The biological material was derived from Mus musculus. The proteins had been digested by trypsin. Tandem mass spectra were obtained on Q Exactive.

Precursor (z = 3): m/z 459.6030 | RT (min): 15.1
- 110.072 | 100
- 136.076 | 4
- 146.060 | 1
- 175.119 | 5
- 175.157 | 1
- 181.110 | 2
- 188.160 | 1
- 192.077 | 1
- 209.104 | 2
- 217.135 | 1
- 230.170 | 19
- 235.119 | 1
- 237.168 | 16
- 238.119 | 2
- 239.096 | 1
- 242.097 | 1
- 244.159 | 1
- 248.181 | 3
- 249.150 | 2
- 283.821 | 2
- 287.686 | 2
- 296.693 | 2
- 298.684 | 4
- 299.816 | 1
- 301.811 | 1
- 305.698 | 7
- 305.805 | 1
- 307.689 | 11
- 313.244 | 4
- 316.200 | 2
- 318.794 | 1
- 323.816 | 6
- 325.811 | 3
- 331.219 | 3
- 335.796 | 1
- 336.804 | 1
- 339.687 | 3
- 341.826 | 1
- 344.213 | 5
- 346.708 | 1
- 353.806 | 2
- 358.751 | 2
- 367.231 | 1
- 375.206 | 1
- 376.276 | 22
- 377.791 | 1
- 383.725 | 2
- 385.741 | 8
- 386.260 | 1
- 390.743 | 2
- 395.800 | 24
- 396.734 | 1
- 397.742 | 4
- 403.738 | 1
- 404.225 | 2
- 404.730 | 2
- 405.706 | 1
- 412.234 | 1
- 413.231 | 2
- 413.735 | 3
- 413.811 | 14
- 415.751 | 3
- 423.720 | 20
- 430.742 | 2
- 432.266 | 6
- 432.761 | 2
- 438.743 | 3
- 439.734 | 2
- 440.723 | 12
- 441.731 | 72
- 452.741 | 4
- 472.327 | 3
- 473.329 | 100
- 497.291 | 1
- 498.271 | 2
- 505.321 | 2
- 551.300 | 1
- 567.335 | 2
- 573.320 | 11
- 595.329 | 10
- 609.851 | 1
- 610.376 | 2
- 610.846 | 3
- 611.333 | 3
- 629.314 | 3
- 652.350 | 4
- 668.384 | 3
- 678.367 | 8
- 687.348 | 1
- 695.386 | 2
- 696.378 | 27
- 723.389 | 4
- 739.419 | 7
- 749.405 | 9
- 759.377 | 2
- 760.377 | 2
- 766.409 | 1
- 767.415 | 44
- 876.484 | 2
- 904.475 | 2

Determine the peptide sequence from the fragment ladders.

The precursor, m/z 459.6030 with charge state 3+, has neutral mass 1375.787 Da.

b ions in order from the N-terminus, measured from a proton (1.007):
b1 331.219: +330.212 = T with the terminal +229.16
b2 432.266: +101.047 = T
b3 595.329: +163.063 = Y
b4 696.378: +101.049 = T
b5 767.415: +71.037 = A
b6 904.475: +137.060 = H
Last b -> MH+ - H2O (whole peptide): 454.31 = possibly K(+229.16) + P (order not shown)

What the steps support is (tmt)-TTYTAH<gap 454.31>; they leave the rest open.

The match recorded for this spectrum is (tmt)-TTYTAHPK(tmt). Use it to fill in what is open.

454.31 Da is PK(tmt), whose residues add up to 454.311.
Calculated mass 1375.787 Da; observed 1375.787 Da.

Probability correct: 99%
Identified fragments:
* 376.276 = y1
* 473.329 = y2
* 237.168 = y2++
* 305.698 = y3++
* 331.219 = b1
* 432.266 = b2
* 595.329 = b3
* 696.378 = b4
* 767.415 = b5
* 904.475 = b6
* 452.741 = b6++
* 678.367 = b4-H2O
* 749.405 = b5-H2O
* 567.335 = a3
* 668.384 = a4
* 739.419 = a5
* 876.484 = a6
* 181.110 = internal AH-CO
* 209.104 = internal AH
* 235.119 = internal HP
* 110.072 = imm(H)
* 136.076 = imm(Y)
* 230.170 = whole tag